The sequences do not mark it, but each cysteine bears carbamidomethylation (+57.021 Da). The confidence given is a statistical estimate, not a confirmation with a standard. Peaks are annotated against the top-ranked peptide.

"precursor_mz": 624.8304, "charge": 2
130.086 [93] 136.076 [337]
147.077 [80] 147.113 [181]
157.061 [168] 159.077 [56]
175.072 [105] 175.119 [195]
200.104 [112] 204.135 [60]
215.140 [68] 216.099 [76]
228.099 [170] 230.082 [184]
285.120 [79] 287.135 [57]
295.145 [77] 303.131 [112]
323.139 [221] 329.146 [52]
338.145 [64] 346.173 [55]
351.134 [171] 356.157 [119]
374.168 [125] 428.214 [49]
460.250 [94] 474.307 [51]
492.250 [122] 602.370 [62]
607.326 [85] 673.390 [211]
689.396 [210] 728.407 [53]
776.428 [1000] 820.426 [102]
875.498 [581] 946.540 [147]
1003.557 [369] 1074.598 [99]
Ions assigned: 175.119 y1 | 474.307 y4 | 602.370 y5 | 689.396 y6 | 776.428 y7 | 875.498 y8 | 946.540 y9 | 1003.557 y10 | 1074.598 y11 | 175.072 b2 | 303.131 b4 | 374.168 b5 | 157.061 b2-H2O | 228.099 b3-H2O | 285.120 b4-H2O | 356.157 b5-H2O | 147.077 a2 | 346.173 a5 | 159.077 int SA | 200.104 int AGA | 216.099 int SQ | 287.135 int SAGA
Proposed peptides:
1. SSAGAVSSQSIVR | almost certain, 99%
PTMs: none
Calculated monoisotopic mass: 1247.6470 Da
Matched intensity: 64%
Cleavages seen: 9 of 12
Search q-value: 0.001
Species: Bombyx mori
Precursor neutral mass: 1247.646 Da
Specificity: one end was not made by the enzyme
Order not fixed by the main ion series: S10-V12

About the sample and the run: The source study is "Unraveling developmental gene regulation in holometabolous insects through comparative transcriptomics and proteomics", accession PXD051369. The sample analysed here came from Bombyx mori. Sample conditions: material: whole animal; time: pupa, day 3 post-pupation; stage: pupa. Digestion: trypsin. The instrument was Orbitrap Exploris 480, and the fragmentation method was HCD.